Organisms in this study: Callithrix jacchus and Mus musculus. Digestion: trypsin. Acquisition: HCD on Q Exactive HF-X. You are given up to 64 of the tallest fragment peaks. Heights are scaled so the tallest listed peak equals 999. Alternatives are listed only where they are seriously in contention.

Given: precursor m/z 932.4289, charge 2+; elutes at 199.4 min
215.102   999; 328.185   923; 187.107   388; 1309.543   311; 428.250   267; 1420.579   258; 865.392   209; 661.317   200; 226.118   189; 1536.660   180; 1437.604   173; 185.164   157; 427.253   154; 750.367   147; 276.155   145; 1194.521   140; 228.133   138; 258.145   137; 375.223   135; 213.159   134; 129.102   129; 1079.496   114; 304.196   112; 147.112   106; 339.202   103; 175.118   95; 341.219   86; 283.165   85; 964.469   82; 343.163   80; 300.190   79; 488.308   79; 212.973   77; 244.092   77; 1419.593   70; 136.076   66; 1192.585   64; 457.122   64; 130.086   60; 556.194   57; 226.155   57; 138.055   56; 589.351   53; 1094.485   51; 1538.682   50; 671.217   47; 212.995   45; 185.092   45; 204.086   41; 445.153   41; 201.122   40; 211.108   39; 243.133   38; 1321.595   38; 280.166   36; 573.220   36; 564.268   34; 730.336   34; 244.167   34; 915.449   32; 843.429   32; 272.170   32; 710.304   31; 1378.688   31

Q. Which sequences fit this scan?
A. DVIVQDDDVDC(cm)TLVEK 99%

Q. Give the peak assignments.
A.
- 147.112: y1
- 276.155: y2
- 375.223: y3
- 488.308: y4
- 589.351: y5
- 750.367: y6
- 865.392: y7
- 964.469: y8
- 1079.496: y9
- 1194.521: y10
- 1309.543: y11
- 1437.604: y12
- 1536.660: y13
- 215.102: b2
- 328.185: b3
- 427.253: b4
- 129.102: y1-18
- 130.086: y1-17
- 258.145: y2-18
- 1419.593: y12-18
- 1420.579: y12-17
- 710.304: y12-18^2
- 187.107: a2
- 300.190: a3
- 185.164: VI-28 internal
- 213.159: VI internal
- 228.133: VQ internal
- 244.092: QD internal
- 341.219: IVQ internal
- 343.163: VQD internal
- 445.153: DDDV internal

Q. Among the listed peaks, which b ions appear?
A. b2, b3 and b4.

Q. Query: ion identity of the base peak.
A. m/z 215.102 represents b2, namely the first 2 residues (DV), charge 1+.

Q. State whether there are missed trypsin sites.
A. No missed cleavages.